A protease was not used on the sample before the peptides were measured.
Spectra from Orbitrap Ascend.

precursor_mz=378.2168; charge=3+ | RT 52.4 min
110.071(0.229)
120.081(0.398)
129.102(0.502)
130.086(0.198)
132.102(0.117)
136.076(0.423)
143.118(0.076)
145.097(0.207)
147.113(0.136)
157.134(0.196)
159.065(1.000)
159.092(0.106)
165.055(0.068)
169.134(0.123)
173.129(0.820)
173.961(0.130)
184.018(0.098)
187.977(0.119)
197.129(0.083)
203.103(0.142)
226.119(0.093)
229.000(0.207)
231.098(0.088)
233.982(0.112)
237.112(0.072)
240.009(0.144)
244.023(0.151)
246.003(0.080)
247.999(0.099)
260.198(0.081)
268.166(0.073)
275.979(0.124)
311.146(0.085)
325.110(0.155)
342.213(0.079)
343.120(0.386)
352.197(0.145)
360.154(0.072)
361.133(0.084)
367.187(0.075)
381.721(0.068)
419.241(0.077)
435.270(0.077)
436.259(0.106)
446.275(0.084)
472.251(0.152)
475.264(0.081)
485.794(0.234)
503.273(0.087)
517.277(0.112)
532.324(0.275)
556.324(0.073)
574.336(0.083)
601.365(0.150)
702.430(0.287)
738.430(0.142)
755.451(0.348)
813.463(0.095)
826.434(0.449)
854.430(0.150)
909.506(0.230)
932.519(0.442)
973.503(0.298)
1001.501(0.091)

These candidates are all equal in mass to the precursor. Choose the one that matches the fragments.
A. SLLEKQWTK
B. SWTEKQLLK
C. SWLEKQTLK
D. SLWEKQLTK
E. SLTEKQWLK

E: SLTEKQWLK.

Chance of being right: 0.99
Annotated peaks: 129.102 is y1-H2O; 130.086 is y1-NH3; 147.113 is y1; 159.092 is imm(W); 173.129 is a2; 260.198 is y2; 446.275 is y3; 556.324 is y4-H2O; 574.336 is y4; 702.430 is y5; 813.463 is y6-H2O; 932.519 is y7